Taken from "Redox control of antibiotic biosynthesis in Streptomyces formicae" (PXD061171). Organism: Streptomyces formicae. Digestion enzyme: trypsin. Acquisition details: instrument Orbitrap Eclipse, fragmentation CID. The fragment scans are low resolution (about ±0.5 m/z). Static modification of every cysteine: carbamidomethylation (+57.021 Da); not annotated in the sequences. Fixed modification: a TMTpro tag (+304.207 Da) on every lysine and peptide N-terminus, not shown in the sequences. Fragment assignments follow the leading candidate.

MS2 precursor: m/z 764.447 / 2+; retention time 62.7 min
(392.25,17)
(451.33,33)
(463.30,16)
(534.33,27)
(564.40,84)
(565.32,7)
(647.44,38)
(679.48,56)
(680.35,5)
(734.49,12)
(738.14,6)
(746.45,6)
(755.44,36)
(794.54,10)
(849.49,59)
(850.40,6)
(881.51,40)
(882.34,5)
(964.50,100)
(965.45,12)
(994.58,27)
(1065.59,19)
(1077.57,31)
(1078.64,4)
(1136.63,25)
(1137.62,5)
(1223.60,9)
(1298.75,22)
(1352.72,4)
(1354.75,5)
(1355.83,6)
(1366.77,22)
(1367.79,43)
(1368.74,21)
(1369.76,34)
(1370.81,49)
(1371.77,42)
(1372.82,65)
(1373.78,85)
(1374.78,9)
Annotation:
451.33 → y1
564.40 → y2
679.48 → y3
794.54 → y4
881.51 → y5
994.58 → y6
1065.59 → y7
1136.63 → y8
392.25 → b1
463.30 → b2
534.33 → b3
647.44 → b4
734.49 → b5
849.49 → b6
964.50 → b7
1077.57 → b8
755.44 → precursor-H2O++
565.32 → y2 iso1
680.35 → y3 iso1
850.40 → b6 iso1
882.34 → y5 iso1
965.45 → b7 iso1
1078.64 → b8 iso1
1137.62 → y8 iso1
Best match: SAALSDDLK
P(correct): 0.99
Modifications: only the fixed ones
Calculated mass: 1526.8801 Da
Intensity explained: 61%
Protein match: Putative oxidoreductase (KY5_3731c, A0A291QAM4)
Measured neutral mass: 1526.879 Da
Residues whose order the peaks leave open: none